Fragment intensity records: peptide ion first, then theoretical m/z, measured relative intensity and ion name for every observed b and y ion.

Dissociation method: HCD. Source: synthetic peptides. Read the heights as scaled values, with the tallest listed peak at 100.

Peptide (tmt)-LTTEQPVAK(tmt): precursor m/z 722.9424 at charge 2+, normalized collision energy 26
<pre>
(343.2543 48%) "b1+"
(376.2757 42%) "y1+"
(444.3019 21%) "b2+"
(447.3128 22%) "y2+"
(545.3496 10%) "b3+"
(643.4340 100%) "y4+"
(674.3922 45%) "b4+"
(771.4926 35%) "y5+"
(802.4508 93%) "b5+"
(900.5352 21%) "y6+"
(998.5720 11%) "b7+"
(1001.5829 21%) "y7+"
(1069.6091 26%) "b8+"
(1102.6306 48%) "y8+"
</pre>

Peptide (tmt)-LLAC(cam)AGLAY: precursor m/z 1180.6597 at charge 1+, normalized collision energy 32
<pre>
(253.1183 4%) "y2+"
(343.2543 93%) "b1+"
(456.3383 100%) "b2+"
(527.3754 81%) "b3+"
(687.4061 76%) "b4+"
(758.4432 46%) "b5+"
(815.4647 94%) "b6+"
(928.5488 51%) "b7+"
(999.5859 20%) "b8+"
</pre>

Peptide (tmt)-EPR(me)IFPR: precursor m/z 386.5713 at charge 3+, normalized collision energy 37
<pre>
(175.1190 26%) "y1+"
(272.1717 23%) "y2+"
(313.6948 25%) "b3++"
(351.7241 2%) "y5++"
(359.2128 71%) "b1+"
(370.2368 14%) "b4++"
(400.2505 100%) "y6++"
(419.2401 25%) "y3+"
(443.7710 11%) "b5++"
(456.2656 4%) "b2+"
(532.3242 29%) "y4+"
</pre>

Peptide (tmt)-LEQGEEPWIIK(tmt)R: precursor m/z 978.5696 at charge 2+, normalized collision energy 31
<pre>
(175.1190 51%) "y1+"
(343.2543 53%) "b1+"
(472.2969 56%) "b2+"
(521.3422 10%) "y6++"
(532.3768 14%) "y2+"
(585.8635 5%) "y7++"
(600.3555 31%) "b3+"
(645.4609 14%) "y3+"
(657.3769 9%) "b4+"
(742.9248 19%) "y10++"
(786.4195 41%) "b5+"
(807.4460 10%) "y11++"
(891.5137 28%) "b11++"
(915.4621 100%) "b6+"
(1041.6770 95%) "y6+"
(1170.7196 27%) "y7+"
(1198.5941 11%) "b8+"
(1299.7622 8%) "y8+"
(1311.6782 10%) "b9+"
(1356.7837 30%) "y9+"
(1424.7623 10%) "b10+"
(1484.8423 24%) "y10+"
(1613.8849 21%) "y11+"
(1782.0201 15%) "b11+"
</pre>

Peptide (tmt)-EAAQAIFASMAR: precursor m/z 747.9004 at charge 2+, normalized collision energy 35
<pre>
(175.1190 64%) "y1+"
(246.1561 8%) "y2+"
(359.2128 100%) "b1+"
(377.1966 8%) "y3+"
(430.2499 58%) "b2+"
(464.2286 13%) "y4+"
(501.2870 48%) "b3+"
(535.2657 18%) "y5+"
(629.3456 58%) "b4+"
(682.3341 31%) "y6+"
(700.3827 82%) "b5+"
(795.4182 34%) "y7+"
(813.4668 89%) "b6+"
(866.4553 38%) "y8+"
(960.5352 29%) "b7+"
(994.5139 36%) "y9+"
(1031.5723 22%) "b8+"
(1065.5510 40%) "y10+"
(1118.6044 21%) "b9+"
(1136.5881 77%) "y11+"
(1249.6448 8%) "b10+"
(1320.6819 19%) "b11+"
</pre>

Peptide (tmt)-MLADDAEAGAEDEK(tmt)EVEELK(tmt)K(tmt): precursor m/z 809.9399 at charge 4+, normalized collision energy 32
<pre>
(361.2107 22%) "b1+"
(376.2757 22%) "y1+"
(423.8125 22%) "y3++"
(474.2948 17%) "b2+"
(488.3338 22%) "y4++"
(545.3318 11%) "b3+"
(552.8551 6%) "y5++"
(564.0288 22%) "y8+++"
(602.3893 22%) "y6++"
(607.0430 100%) "y9+++"
(645.3853 22%) "y10+++"
(660.3588 28%) "b4+"
(666.9106 11%) "y7++"
(688.3995 11%) "y11+++"
(712.0786 6%) "y12+++"
(731.0857 17%) "y13+++"
(733.5336 6%) "y2+"
(754.7647 56%) "y14+++"
(775.3857 50%) "b5+"
(797.7789 6%) "y15+++"
(821.4579 56%) "y16+++"
(845.5396 6%) "y8++"
(846.4229 22%) "b6+"
(859.8003 33%) "y17+++"
(898.1426 11%) "y18+++"
(910.0609 11%) "y9++"
(921.8216 22%) "y19+++"
(952.9692 6%) "b14++"
(954.4946 17%) "b20+++"
(959.5163 33%) "y20+++"
(967.5743 11%) "y10++"
(975.4655 28%) "b7+"
(1017.4905 17%) "b15++"
(1032.0956 11%) "y11++"
(1046.5026 11%) "b8+"
(1067.0248 6%) "b16++"
(1096.1249 33%) "y13++"
(1103.5240 6%) "b9+"
(1196.0674 11%) "b18++"
(1303.6038 6%) "b11+"
(1418.6307 11%) "b12+"
</pre>

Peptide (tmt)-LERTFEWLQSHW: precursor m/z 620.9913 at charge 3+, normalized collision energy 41
<pre>
(205.0972 10%) "y1+"
(279.1270 1%) "y4++"
(314.7026 9%) "b3++"
(342.1561 33%) "y2+"
(343.2543 8%) "b1+"
(365.2265 3%) "b4++"
(429.1881 10%) "y3+"
(438.7607 4%) "b5++"
(472.2969 10%) "b2+"
(503.2820 94%) "b6++"
(557.2466 2%) "y4+"
(596.3217 100%) "b7++"
(628.3979 2%) "b3+"
(652.8636 74%) "b8++"
(670.3307 3%) "y5+"
(716.8929 77%) "b9++"
(760.4089 16%) "b10++"
(856.4100 2%) "y6+"
(876.5141 2%) "b5+"
(1005.5566 16%) "b6+"
(1191.6360 10%) "b7+"
(1304.7201 8%) "b8+"
</pre>

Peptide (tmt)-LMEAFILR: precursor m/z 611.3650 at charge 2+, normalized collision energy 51
<pre>
(175.1190 95%) "y1+"
(288.2030 11%) "y2+"
(343.2543 56%) "b1+"
(401.2871 5%) "y3+"
(474.2948 38%) "b2+"
(548.3555 3%) "y4+"
(603.3373 100%) "b3+"
(619.3926 9%) "y5+"
(674.3745 51%) "b4+"
(748.4352 2%) "y6+"
(821.4429 7%) "b5+"
(879.4757 2%) "y7+"
</pre>